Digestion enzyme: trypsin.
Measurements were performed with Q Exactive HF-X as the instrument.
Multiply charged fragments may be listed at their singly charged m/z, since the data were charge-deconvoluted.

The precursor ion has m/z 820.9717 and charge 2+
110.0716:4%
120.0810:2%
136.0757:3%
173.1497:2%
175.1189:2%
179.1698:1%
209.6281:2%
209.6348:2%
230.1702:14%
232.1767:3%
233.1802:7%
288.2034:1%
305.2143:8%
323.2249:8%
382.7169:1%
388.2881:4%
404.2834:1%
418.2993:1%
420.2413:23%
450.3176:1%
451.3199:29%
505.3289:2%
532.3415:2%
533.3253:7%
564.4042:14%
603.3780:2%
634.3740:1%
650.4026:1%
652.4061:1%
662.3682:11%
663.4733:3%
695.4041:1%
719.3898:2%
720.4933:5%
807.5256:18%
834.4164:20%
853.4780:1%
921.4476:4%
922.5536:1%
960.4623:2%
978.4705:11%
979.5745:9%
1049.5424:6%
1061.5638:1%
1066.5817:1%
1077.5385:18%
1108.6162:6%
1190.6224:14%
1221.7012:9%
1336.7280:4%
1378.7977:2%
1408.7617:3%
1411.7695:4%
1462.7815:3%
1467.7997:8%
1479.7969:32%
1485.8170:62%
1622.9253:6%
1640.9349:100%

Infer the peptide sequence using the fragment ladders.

With a charge of 2+, the precursor at m/z 820.9717 amounts to 1639.929 Da as a neutral molecule.

Reading the y ions from the C-terminus, with water plus a proton (19.018) as the start:
y1 451.3199: +432.3021 = K(+304.21)
y2 564.4042: +113.0843 = L/I
y3 663.4733: +99.0691 = V
y4 720.4933: +57.0200 = G
y5 807.5256: +87.0323 = S
y6 922.5536: +115.0280 = D
y7 979.5745: +57.0209 = G
y8 1108.6162: +129.0417 = E
y9 1221.7012: +113.0850 = L/I
Step from the final y ion to the whole peptide (MH+): 419.23 = D with the terminal +304.21

b series, N-terminal end first, starting from the mass of a proton (1.007):
b1 420.2413: +419.2340 = D with the terminal +304.21
b2 533.3253: +113.0840 = L/I
b3 662.3682: +129.0429 = E
b4 719.3898: +57.0216 = G
b5 834.4164: +115.0266 = D
b6 921.4476: +87.0312 = S
b7 978.4705: +57.0229 = G
b8 1077.5385: +99.0680 = V
b9 1190.6224: +113.0839 = L/I
The last b ion falls 432.30 short of MH+ minus water, which corresponds to K(+304.21)

The sequence assigned to this spectrum is [TMTpro]-DIEGDSGVLK[TMTpro], and its computed mass is 1639.928 Da. The masses do not tell L from I, so that choice is not read from the ladders.

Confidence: 0.99
Peak labels: 305.2143 whole tag, 420.2413 b1, 451.3199 y1, 505.3289 a2, 533.3253 b2, 564.4042 y2, 634.3740 a3, 662.3682 b3, 663.4733 y3, 719.3898 b4, 720.4933 y4, 807.5256 y5, 834.4164 b5, 921.4476 b6, 922.5536 y6, 960.4623 b7-H2O, 978.4705 b7, 979.5745 y7, 1049.5424 a8, 1077.5385 b8, 1108.6162 y8, 1190.6224 b9, 1221.7012 y9, 1640.9349 parent